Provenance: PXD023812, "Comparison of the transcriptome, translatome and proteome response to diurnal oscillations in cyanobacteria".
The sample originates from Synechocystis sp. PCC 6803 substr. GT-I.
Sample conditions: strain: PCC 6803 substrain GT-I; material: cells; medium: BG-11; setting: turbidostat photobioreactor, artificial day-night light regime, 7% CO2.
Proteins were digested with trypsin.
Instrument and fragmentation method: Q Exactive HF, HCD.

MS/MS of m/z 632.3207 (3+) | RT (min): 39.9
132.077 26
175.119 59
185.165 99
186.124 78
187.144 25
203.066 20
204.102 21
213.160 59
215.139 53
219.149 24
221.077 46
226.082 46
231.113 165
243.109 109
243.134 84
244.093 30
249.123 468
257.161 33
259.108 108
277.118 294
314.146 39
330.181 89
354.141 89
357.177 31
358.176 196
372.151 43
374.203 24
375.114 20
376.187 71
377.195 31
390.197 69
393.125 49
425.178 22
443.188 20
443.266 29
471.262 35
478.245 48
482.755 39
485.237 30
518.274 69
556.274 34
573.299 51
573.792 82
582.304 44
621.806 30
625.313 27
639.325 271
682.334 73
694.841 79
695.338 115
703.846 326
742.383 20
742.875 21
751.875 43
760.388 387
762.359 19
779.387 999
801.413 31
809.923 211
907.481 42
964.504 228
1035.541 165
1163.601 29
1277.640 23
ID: EFVLENQAGKPGFTAMR - 99%
Modifications: none; Elemental formula: C84H131N23O25S; Calculated monoisotopic mass: 1893.9407 Da; Mass error: -0.2 ppm; Explained intensity: 92%; Protein: Ketol-acid reductoisomerase (NADP(+)) (ilvC, P29107); Residues: 290-306; Organism: Synechocystis sp.; Precursor neutral mass: 1893.940 Da; Stretches of unproven order: E1-F2, A15-M16
Peak labels: y7 at 779.39 | a2 at 249.12 | y14^2+ at 760.39 | y13^2+ at 703.85 | b2 at 277.12 | y12^2+ at 639.33 | y9 at 964.50 | y15^2+ at 809.92 | b3-H2O at 358.18 | y4-NH3^2+ at 231.11 | y10 at 1035.54 | y13-NH3^2+ at 695.34 | int NQ at 243.11 | b2-H2O at 259.11 | int VL-CO at 185.17 | int ENQ-H2O at 354.14 | int LE at 243.13 | y11-NH3^2+ at 573.79 | y13-H2O^2+ at 694.84 | int GK at 186.12 | y6 at 682.33 | b3 at 376.19 | y7^2+ at 390.20 | y10^2+ at 518.27 | int VL at 213.16 | y1 at 175.12 | int LE-CO at 215.14 | y11-H2O^2+ at 573.30 | y4 at 478.25 | int EN-H2O at 226.08 | y11^2+ at 582.30 | y14-NH3^2+ at 751.88 | int ENQ at 372.15 | y8 at 907.48 | int NQA at 314.15 | y9^2+ at 482.76 | b4-H2O at 471.26 | int AGK at 257.16 | y15-NH3^2+ at 801.41 | y3 at 377.20 | int LEN at 357.18 | int EN at 244.09 | int LENQ at 485.24 | y11 at 1163.60 | y5 at 625.31 | y12 at 1277.64 | int ENQA at 443.19 | y7-NH3 at 762.36